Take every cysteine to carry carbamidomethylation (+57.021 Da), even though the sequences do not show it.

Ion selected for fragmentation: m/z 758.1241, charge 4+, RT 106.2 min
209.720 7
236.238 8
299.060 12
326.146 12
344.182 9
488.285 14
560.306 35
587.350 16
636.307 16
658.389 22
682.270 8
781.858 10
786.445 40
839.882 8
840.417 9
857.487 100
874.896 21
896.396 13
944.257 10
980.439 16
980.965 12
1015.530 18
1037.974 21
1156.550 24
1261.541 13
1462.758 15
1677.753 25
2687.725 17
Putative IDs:
1) GRASYTMEFLKYDDAPNNVAQAVIEAR, probability 90%
Modified residues: none; Chemical formula: C132H205N37O43S; Precursor error: -1.3 ppm; Explained intensity: 62%; Backbone bonds with an ion: 12 of 26; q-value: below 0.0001; Neutral mass: 3028.467 Da; Order taken from the database: G1-T6, M7-E8, F9-L10, K11-D13, P16-N17, N18-V19, I24-R27
Fragment ions: y8+ (857.49), y7+ (786.45), b14+ (1677.75), b10+ (1156.55), y6+ (658.39), b15++ (874.90), b17++ (980.44), y5+ (587.35), b6+ (636.31), y4+ (488.29), b8+ (896.40), internal-PNN (326.15), b13++ (781.86)

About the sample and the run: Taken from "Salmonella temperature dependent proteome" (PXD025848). This sample is of Salmonella enterica subsp. enterica serovar Typhimurium str. 14028S origin. The study examines how Salmonella Typhimurium adapts its proteome to growth outside the host, combining nutrient-rich (LB) or minimal (PCN) medium with growth temperatures from 8 °C to 37 °C. Whole-cell lysates of wild-type cultures at late-log phase were analysed by label-free quantification, with three biological replicates per condition. Each lower temperature was compared with 37 °C in the same medium. Sample conditions: strain: 14028s (NCTC 12023); genotype: wild type; material: whole cell lysate; treatment: growth temperature 20 °C; medium: LB medium. Peptides were produced with trypsin as the protease. The instrument was Q Exactive.